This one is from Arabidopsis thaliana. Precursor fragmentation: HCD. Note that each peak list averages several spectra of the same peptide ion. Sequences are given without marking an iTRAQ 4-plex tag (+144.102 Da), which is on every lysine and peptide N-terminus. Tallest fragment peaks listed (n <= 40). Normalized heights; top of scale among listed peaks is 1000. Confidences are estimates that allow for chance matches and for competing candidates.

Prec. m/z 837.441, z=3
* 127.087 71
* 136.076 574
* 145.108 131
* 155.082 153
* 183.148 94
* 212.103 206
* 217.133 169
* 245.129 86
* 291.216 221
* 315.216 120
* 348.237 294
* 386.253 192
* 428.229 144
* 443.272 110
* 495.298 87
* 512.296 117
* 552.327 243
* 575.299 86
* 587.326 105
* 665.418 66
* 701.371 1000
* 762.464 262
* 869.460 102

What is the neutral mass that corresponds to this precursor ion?
Neutral mass: 2509.301 Da; formula: (m/z − 1.00728) × 3.

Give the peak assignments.
mz,ion
291.22,y1 +K
348.24,y2 +G
552.33,y4 +GF
665.42,y5 +L
762.46,y6 +P
512.30,y8^2 +FN
315.22,b2 +GL
386.25,b3 +A
443.27,b4 +G
587.33,b6 +SG
701.37,b7 +N
869.46,b9 +PA
127.09,internal-PG-28
155.08,internal-PG
212.10,internal-NP
217.13,internal-PF-28
245.13,internal-PF
136.08,Imm-Y
145.11,intact tag

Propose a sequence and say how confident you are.
GLAGSGNPAYPGGPFFNPLGFGK - 99%

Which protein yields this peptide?
Photosystem I chlorophyll a/b-binding protein 3-1, chloroplastic (LHCA3, Q9SY97), residues 191 to 213.

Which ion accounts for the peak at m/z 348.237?
The ion observed at m/z 348.237 is y2. It represents the last 2 residues (GK), charge 1+.

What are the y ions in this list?
y1, y2, y4, y5, y6 and y8.